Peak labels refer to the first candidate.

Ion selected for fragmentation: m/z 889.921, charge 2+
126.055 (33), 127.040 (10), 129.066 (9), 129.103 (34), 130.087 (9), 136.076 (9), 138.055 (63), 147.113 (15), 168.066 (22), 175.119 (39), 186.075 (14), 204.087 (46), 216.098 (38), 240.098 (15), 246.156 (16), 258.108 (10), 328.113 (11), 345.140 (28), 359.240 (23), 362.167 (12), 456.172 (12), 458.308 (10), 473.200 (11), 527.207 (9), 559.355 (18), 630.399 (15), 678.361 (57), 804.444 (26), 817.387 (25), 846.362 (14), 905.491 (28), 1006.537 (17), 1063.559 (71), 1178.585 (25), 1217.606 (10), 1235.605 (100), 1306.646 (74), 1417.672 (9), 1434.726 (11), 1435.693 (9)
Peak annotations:
175.119 → y1
246.156 → y2
359.240 → y3
458.308 → y4
559.355 → y5
630.399 → y6
804.444 → y7
905.491 → y8
1006.537 → y9
1063.559 → y10
1178.585 → y11
1235.605 → y12
1306.646 → y13
216.098 → b2
345.140 → b3
473.200 → b4
1217.606 → y12-H2O
1417.672 → y14-NH3
328.113 → b3-NH3
456.172 → b4-NH3
527.207 → b5-NH3
129.066 → internal AG
240.098 → internal EQ-H2O
258.108 → internal EQ
Plausible peptides: {"TNEQAGDGTTC(pam)ATVLAR": 0.90}
Modified residues: propionamide on C11 | Formula: C70H119N23O29S | Calculated mass: 1777.8265 Da | Intensity explained: 62% | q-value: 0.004 | Precursor neutral mass: 1777.827 Da | Order taken from the database: T1-N2

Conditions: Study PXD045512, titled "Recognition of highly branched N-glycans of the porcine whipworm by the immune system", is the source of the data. Sample species: Trichuris suis. Protein cleavage by trypsin. Instrument | Q Exactive.